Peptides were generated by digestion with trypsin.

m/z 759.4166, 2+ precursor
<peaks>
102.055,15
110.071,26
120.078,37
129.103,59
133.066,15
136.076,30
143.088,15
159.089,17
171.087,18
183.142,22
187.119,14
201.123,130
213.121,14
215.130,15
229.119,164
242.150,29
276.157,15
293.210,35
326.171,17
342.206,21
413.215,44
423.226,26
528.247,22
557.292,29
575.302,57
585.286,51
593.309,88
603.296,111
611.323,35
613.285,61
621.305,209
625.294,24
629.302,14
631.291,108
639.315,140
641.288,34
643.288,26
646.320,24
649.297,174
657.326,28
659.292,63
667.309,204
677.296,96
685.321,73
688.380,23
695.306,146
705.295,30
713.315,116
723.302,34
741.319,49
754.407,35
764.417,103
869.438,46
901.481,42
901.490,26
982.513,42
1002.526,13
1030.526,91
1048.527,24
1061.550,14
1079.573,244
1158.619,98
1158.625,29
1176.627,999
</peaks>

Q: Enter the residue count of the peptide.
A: Length: 13 residues.

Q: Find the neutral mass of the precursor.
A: The m/z less the proton mass (1.00728), all multiplied by 2, is 1516.819 Da.

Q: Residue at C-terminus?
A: K, that is, lysine.

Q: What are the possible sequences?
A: DLIPPLDILDHEK
Probability correct: 99%
Close rivals: n/a

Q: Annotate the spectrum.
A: y2 at 276.157; y3 at 413.215; y4 at 528.247; y6 at 754.407; y7 at 869.438; y8 at 982.513; y9 at 1079.573; y10 at 1176.627; b2 at 229.119; b3 at 342.206; b7 at 764.417; y1-H2O at 129.103; y9-H2O at 1061.550; y10-H2O at 1158.619; a2 at 201.123; int PLD at 326.171; int PPLD at 423.226; E immonium at 102.055; H immonium at 110.071

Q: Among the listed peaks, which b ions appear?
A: b2, b3 and b7.

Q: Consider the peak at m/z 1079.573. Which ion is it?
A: It is y9 at m/z 1079.573: the last 9 residues (PLDILDHEK), charge 1+.